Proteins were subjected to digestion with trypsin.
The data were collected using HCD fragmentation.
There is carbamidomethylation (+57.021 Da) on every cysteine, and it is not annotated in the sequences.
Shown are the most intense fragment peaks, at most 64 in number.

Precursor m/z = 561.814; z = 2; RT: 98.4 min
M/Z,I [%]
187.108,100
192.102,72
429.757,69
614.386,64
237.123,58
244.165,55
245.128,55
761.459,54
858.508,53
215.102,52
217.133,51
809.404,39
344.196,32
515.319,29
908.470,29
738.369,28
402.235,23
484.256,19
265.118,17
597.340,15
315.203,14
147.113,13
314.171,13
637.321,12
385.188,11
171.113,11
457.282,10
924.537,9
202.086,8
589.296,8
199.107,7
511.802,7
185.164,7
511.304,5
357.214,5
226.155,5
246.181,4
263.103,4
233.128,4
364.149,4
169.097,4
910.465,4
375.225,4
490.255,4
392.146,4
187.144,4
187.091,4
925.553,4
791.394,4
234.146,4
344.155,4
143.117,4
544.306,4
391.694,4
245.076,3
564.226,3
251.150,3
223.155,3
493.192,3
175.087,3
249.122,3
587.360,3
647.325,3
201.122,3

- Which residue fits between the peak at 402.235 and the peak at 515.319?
  The gap comes to 113.084. The residue that fits is leucine or isoleucine (L/I), residue mass 113.084.

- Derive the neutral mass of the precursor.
  Result 1121.613 Da; calc: (m/z − 1.00728) × 2.

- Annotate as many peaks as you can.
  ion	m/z
y1	147.11
y2-H2O	226.16
a2	237.12
y2	244.17
b2	265.12
y3	315.20
PFV internal	344.20
y4	402.24
y8++	429.76
PFVI internal	457.28
y5	515.32
y6	614.39
y7	761.46
y8	858.51

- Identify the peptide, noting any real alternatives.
    YTPFVISAPK, very strong
Likely co-fragmented peptide: DVVATFDEVK (2+), giving b2 215.10, y2 246.18, b3 314.17, y3 375.23, y5 637.32, y6 738.37, y7 809.40, y8 908.47